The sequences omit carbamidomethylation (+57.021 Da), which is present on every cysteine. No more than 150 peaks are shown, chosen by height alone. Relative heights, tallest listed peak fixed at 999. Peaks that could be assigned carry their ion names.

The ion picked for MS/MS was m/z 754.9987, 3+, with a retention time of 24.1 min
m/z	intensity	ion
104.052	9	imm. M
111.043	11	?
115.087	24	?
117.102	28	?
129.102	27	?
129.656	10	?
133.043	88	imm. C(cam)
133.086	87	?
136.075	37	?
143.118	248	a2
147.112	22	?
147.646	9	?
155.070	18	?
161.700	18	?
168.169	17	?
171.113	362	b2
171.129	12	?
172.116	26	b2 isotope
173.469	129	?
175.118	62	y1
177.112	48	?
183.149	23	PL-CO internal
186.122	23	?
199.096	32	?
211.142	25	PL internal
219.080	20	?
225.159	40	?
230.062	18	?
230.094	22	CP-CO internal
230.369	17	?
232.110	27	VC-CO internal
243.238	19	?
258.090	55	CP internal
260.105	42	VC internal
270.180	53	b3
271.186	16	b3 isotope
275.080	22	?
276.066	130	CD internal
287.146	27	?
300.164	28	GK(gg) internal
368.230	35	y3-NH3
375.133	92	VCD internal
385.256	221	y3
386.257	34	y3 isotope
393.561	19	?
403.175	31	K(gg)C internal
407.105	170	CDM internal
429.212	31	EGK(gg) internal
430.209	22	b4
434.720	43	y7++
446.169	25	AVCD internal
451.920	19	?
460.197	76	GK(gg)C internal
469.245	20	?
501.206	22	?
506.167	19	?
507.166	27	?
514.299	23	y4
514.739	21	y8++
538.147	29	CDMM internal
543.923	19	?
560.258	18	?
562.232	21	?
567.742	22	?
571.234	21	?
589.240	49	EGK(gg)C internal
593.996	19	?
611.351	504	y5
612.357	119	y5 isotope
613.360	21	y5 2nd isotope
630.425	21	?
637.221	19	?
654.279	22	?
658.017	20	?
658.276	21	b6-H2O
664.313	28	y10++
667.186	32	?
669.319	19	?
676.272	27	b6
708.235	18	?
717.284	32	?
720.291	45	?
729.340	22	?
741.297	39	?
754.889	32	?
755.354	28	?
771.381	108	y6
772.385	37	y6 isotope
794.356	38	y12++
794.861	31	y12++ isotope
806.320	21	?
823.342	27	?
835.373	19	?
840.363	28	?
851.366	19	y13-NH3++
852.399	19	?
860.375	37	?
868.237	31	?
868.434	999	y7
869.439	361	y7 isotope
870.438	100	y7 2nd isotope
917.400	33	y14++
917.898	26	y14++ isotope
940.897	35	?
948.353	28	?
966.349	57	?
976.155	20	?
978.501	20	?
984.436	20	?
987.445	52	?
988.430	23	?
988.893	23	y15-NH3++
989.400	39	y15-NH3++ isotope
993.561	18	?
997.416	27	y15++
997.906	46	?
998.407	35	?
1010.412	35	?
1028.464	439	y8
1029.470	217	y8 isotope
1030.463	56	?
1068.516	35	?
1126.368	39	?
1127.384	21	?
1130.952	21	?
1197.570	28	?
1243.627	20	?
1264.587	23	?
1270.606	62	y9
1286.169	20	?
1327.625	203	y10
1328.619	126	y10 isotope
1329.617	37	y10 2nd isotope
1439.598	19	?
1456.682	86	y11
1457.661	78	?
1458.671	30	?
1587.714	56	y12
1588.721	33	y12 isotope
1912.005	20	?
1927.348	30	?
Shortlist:
1) VAVCDMMEGK(gg)CPCPEPLR (confidence 99%)
Modified residues: a diglycine remnant of ubiquitin on K10
Theoretical neutral mass: 2261.9724 Da
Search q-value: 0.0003
Protein's organism: Mus musculus
Neutral mass: 2261.974 Da

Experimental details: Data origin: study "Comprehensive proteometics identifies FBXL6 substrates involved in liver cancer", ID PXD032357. The biological source of the sample is Mus musculus. The protease used was trypsin. The instrument in this experiment was Orbitrap Fusion; ions were fragmented by HCD.